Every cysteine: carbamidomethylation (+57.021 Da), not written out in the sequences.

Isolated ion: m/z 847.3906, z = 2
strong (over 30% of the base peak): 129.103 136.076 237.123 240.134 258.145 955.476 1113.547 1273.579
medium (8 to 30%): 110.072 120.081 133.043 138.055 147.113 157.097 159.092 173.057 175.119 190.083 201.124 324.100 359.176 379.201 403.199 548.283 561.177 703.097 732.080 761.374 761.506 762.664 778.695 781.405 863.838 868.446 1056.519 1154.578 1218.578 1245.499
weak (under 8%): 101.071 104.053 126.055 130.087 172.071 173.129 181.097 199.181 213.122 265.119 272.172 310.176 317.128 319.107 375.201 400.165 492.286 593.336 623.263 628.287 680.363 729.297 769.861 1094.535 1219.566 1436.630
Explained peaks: y1 +K (147.113), y3 +TM (379.201), y4 +L (492.286), y5 +T (593.336), y6 +S (680.363), y8 +ST (868.446), y9 +S (955.476), y10 +T (1056.519), y11 +G (1113.547), y12 +C (1273.579), y13 +Y (1436.630), b2 +GV (157.097), b3 +T (258.145), y1-17 (130.087), y12-18^2+ (628.287), b3-18 (240.134), b4-18 (403.199), a2 (129.103), int VT-28 (173.129), int VT (201.124), int TY-28 (237.123), int TY (265.119), int CGT (319.107), int YC (324.100), Imm-M (104.053), Imm-C(cam) (133.043), Imm-Y (136.076)
Possible identities: {"GVTYCGTSSTSTLTMK": "confident, 99%"}
Calculated monoisotopic mass: 1692.7699 Da
Mass error: -1.9 ppm
Share of listed intensity explained: 63%
Bond coverage: 12 of 15
Neutral mass: 1692.767 Da

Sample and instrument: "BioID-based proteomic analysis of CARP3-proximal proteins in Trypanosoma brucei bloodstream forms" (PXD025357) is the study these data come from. The sample was sourced from Trypanosoma brucei. Conditions of this sample: material: cells; time: bloodstream form. Cleavage enzyme: trypsin. Data acquired on Q Exactive. Where isotope peaks gave a fragment's charge, it was converted to its singly charged m/z.